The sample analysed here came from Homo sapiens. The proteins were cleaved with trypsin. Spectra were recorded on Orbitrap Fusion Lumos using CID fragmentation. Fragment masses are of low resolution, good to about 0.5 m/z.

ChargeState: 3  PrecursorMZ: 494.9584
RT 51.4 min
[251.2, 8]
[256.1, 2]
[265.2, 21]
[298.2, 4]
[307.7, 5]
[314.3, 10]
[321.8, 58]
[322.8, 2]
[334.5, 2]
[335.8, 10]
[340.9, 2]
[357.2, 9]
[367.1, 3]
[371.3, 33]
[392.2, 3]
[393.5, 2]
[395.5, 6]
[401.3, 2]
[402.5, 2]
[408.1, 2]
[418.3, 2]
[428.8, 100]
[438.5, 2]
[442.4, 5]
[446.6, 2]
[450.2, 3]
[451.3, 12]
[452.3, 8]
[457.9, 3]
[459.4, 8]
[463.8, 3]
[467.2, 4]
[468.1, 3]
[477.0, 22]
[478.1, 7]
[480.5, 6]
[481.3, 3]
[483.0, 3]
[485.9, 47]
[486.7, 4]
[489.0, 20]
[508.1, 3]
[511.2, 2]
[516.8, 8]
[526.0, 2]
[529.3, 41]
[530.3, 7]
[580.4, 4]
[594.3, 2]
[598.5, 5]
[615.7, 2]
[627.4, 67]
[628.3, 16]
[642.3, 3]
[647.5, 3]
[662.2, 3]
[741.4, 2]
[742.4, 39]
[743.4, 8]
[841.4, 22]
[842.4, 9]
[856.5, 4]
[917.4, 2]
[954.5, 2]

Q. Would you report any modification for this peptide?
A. Yes, it bears a TMTpro tag on the N-terminus.

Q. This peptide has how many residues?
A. Residue count: 10.

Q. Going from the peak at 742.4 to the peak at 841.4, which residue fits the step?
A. The separation is 99.0, consistent with valine (V) at residue mass 99.1.

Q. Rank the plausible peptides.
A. (+304.21)-SHLVDPEILR, almost certain, 99%

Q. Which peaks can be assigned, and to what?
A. 401.3 y3, 627.4 y5, 314.3 y5++, 742.4 y6, 841.4 y7, 954.5 y8, 392.2 b1, 529.3 b2, 265.2 b2++, 642.3 b3, 321.8 b3++, 741.4 b4, 371.3 b4++, 856.5 b5, 428.8 b5++, 598.5 b8++, 489.0 precursor-H2O+++, 628.3 y5 isotope, 743.4 y6 isotope, 842.4 y7 isotope